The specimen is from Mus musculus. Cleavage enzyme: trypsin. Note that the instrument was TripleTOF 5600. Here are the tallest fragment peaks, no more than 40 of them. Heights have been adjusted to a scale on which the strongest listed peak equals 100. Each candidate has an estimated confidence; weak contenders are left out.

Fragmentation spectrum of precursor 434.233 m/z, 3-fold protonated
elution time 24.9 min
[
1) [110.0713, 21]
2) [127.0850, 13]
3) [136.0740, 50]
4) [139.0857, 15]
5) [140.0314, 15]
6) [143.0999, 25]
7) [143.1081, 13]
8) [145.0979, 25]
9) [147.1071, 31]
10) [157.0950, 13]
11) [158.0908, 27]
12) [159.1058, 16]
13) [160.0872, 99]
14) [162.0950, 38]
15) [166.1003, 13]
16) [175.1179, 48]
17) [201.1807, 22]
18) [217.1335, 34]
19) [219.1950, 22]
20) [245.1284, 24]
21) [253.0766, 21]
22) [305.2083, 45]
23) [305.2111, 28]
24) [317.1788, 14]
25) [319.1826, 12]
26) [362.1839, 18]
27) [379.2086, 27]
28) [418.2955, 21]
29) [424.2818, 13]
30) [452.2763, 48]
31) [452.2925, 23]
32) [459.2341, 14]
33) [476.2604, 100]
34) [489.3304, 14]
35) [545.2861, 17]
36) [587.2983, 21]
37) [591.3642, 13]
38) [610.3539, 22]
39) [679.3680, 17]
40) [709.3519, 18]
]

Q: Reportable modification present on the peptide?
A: Yes. Present: an iTRAQ 8-plex tag on the N-terminus.

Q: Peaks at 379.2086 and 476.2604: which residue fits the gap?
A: Spacing 97.0518 -> proline (P), residue mass 97.0528.

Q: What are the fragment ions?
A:
- 175.1179: y1
- 379.2086: y3
- 476.2604: y4
- 452.2763: b1
- 610.3539: b3
- 158.0908: y1-NH3
- 362.1839: y3-NH3
- 459.2341: y4-NH3
- 587.2983: y5-NH3
- 679.3680: b4-H2O
- 424.2818: a1
- 305.2111: tag ion

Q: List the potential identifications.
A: (itraq8)-FTGSQPFGR [99%]